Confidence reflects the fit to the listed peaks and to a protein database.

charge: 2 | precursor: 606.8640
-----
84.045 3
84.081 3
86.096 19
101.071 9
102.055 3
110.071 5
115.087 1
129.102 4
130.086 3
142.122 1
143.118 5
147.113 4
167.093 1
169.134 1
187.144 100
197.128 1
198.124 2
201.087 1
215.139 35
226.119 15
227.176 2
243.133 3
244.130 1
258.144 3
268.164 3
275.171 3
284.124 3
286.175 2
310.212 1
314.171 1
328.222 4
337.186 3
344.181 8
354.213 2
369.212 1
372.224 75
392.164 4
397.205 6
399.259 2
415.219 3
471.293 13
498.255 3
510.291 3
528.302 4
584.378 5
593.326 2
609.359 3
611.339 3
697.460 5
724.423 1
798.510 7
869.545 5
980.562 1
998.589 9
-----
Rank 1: TLEATLLVPQK
Chance of being right: 99%
Close rivals: n/a
Formula: C55H97N13O17 | Theoretical neutral mass: 1211.7125 Da | Backbone bonds with an ion: 9 of 10 | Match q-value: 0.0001 | Measured neutral mass: 1211.713 Da | Order not shown by the fragments: T1-L2
Fragment matches: 84.045 imm. E-H2O, 84.081 imm. K-NH3, 86.096 imm. L/I, 101.071 imm. Q, 102.055 imm. E, 129.102 y1-H2O, 130.086 y1-NH3, 147.113 y1, 187.144 a2, 197.128 b2-H2O, 198.124 int PQ-CO, 201.087 int EA, 215.139 b2, 226.119 int PQ, 227.176 int LL, 243.133 int LE, 258.144 y2-NH3, 268.164 int ATL-H2O, 275.171 y2, 286.175 int ATL, 310.212 int LVP, 314.171 int LEA, 328.222 int TLL, 344.181 b3, 354.213 y3-H2O, 372.224 y3, 397.205 b4-H2O, 399.259 int ATLL, 415.219 b4, 471.293 y4, 498.255 b5-H2O, 584.378 y5, 611.339 b6-H2O, 697.460 y6, 724.423 b7-H2O, 798.510 y7, 869.545 y8, 998.589 y9

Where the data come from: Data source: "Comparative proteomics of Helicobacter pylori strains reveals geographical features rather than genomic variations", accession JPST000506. Experimental condition: organism: Helicobacter pylori. Peptides were generated by digestion with trypsin.